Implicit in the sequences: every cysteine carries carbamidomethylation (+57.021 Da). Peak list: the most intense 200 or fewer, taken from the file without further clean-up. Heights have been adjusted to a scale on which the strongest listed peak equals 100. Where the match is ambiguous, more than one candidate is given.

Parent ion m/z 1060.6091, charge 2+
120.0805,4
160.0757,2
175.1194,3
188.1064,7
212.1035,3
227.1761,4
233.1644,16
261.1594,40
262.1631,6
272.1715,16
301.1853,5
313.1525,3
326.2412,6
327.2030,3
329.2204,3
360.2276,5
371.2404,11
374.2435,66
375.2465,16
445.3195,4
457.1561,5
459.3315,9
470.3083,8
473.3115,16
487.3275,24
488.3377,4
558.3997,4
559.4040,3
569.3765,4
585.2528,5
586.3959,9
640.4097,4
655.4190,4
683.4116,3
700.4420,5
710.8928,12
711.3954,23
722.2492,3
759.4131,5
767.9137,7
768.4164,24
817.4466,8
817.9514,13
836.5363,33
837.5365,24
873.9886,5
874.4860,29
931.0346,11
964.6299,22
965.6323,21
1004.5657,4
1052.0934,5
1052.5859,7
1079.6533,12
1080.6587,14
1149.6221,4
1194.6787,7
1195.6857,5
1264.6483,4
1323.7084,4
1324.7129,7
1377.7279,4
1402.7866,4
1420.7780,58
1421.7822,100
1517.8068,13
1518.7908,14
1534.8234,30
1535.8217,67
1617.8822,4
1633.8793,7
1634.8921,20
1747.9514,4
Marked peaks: 120.0805: F immonium | 175.1194: y1 | 212.1035: int(NP) | 227.1761: int(LL) | 233.1644: a2 | 261.1594: b2 | 262.1631: b2 M+1 | 272.1715: y2 | 326.2412: int(LLV) | 327.2030: int(LVN) | 371.2404: y3 | 374.2435: b3 | 375.2465: b3 M+1 | 457.1561: int(PEDD) | 459.3315: a4 | 470.3083: y4 | 473.3115: int(FLLV) | 487.3275: b4 | 558.3997: a5 | 559.4040: a5 M+1 | 569.3765: y5 | 585.2528: int(PEDDK) | 586.3959: b5 | 640.4097: y6 | 683.4116: b6-NH3 | 700.4420: b6 | 710.8928: y13(2+) | 767.9137: y14(2+) | 817.4466: y15(2+) | 817.9514: y15(2+) M+1 | 836.5363: y8 | 837.5365: y8 M+1 | 873.9886: y16(2+) | 964.6299: y9 | 965.6323: y9 M+1 | 1052.0934: precursor-NH3(2+) | 1052.5859: precursor-NH3(2+) M+1 | 1079.6533: y10 | 1080.6587: y10 M+1 | 1194.6787: y11 | 1195.6857: y11 M+1 | 1420.7780: y13 | 1517.8068: y14-NH3 | 1534.8234: y14 | 1633.8793: y15
Likeliest peptide: LFLLVNPEDDKPVAVVVPR (confident, 99%)
Mods: none | Formula: C99H162N24O27 | Error: -0.2 ppm | Bond coverage: 15 of 18 | Taxon: Pisum sativum | Order taken from the database: L1-F2, P7-E8, P12-V13

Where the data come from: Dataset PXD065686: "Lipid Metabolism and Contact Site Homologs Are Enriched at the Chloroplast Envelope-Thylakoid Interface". The material is from Lathyrus oleraceus. Experimental condition: material: chloroplast membrane fraction; extract: sucrose gradient membrane fraction, in-gel tryptic digest. The digesting enzyme was trypsin. What were the spectra measured on? Orbitrap Eclipse.